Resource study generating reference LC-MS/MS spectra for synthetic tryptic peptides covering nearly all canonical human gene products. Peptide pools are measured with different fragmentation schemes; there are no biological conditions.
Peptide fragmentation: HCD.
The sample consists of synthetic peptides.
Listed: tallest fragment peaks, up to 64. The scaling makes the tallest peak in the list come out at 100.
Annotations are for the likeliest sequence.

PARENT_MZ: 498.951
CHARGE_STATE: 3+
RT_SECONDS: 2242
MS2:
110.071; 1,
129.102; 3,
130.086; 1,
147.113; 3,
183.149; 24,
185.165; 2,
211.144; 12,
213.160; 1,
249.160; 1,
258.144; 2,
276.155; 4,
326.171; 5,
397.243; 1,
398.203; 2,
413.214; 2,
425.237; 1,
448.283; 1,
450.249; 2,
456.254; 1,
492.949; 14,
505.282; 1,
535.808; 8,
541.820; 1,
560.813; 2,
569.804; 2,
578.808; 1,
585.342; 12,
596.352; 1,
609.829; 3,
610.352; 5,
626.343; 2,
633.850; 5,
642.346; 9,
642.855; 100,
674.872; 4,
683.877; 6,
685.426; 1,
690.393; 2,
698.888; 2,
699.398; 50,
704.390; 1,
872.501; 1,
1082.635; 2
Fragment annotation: 110.071 (Imm-H); 129.102 (y1-H2O); 130.086 (y1-NH3); 147.113 (y1); 183.149 (a2); 211.144 (b2); 258.144 (y2-H2O); 276.155 (y2); 326.171 (b3); 397.243 (a4); 413.214 (y3); 425.237 (b4); 492.949 (precursor-H2O+++); 535.808 (y9++); 541.820 (b10++); 585.342 (y10++); 610.352 (b11++); 633.850 (y11-H2O++); 642.855 (y11++); 674.872 (b12++); 690.393 (y12-H2O++); 699.398 (y12++); 1082.635 (b10)
Ranking:
1. PLDVAFLRAVHEK [near certain]
PTMs: none
Formula: C69H111N19O18
Calculated mass: 1493.8354 Da
Matched intensity: 86%
Bond coverage: 7 of 12
Measured neutral mass: 1493.831 Da
Stretches of unproven order: A5-V10